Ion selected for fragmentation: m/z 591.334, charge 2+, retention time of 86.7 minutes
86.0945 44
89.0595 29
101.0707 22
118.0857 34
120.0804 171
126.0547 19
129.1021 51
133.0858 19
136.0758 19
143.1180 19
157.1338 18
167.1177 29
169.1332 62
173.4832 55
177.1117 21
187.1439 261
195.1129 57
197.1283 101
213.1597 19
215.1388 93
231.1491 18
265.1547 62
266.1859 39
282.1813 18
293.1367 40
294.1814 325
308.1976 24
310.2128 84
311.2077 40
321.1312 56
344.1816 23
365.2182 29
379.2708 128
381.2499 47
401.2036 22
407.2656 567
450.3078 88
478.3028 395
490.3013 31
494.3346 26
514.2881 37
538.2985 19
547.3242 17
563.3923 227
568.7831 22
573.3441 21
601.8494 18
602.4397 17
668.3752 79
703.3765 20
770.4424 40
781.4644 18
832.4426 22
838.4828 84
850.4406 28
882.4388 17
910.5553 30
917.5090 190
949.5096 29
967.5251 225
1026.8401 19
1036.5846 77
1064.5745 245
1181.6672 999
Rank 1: TLEGIKQFFV
Chance of being right: 99%
Matched intensity: 33%
Bonds covered: 7 of 9
Source protein: Eukaryotic initiation factor 4A-III (EIF4A3, P38919)
Location: 247-256
Measured neutral mass: 1180.653 Da
Order taken from the database: T1-L2, K6-Q7
Labelled peaks:
86.0945 44 imm L/I
89.0595 29 ?
101.0707 22 imm Q
118.0857 34 y1
120.0804 171 imm F
126.0547 19 ?
129.1021 51 ?
133.0858 19 ?
136.0758 19 ?
143.1180 19 ?
157.1338 18 ?
167.1177 29 ?
169.1332 62 ?
173.4832 55 ?
177.1117 21 ?
187.1439 261 a2
195.1129 57 ?
197.1283 101 b2-H2O
213.1597 19 ?
215.1388 93 b2
231.1491 18 ?
265.1547 62 y2
266.1859 39 ?
282.1813 18 ?
293.1367 40 ?
294.1814 325 ?
308.1976 24 ?
310.2128 84 ?
311.2077 40 ?
321.1312 56 ?
344.1816 23 b3
365.2182 29 ?
379.2708 128 ?
381.2499 47 ?
401.2036 22 b4
407.2656 567 ?
450.3078 88 ?
478.3028 395 ?
490.3013 31 ?
494.3346 26 ?
514.2881 37 b5
538.2985 19 ?
547.3242 17 ?
563.3923 227 ?
568.7831 22 ?
573.3441 21 ?
601.8494 18 ?
602.4397 17 ?
668.3752 79 y5
703.3765 20 ?
770.4424 40 b7
781.4644 18 y6
832.4426 22 ?
838.4828 84 y7
850.4406 28 ?
882.4388 17 ?
910.5553 30 ?
917.5090 190 b8
949.5096 29 y8-H2O
967.5251 225 y8
1026.8401 19 ?
1036.5846 77 a9
1064.5745 245 b9
1181.6672 999 ?

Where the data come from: Sample species: Homo sapiens. Experimental condition: run type: fraction series; strain: SK-N-MC expressing HLA-A*02:01; material: cells; health: Ewing sarcoma; treatment: untreated; extract: HLA class I peptides (bb7.2 immunoprecipitation); fraction: 6. The peptides were analyzed without enzymatic digestion. What were the spectra measured on? Orbitrap Fusion.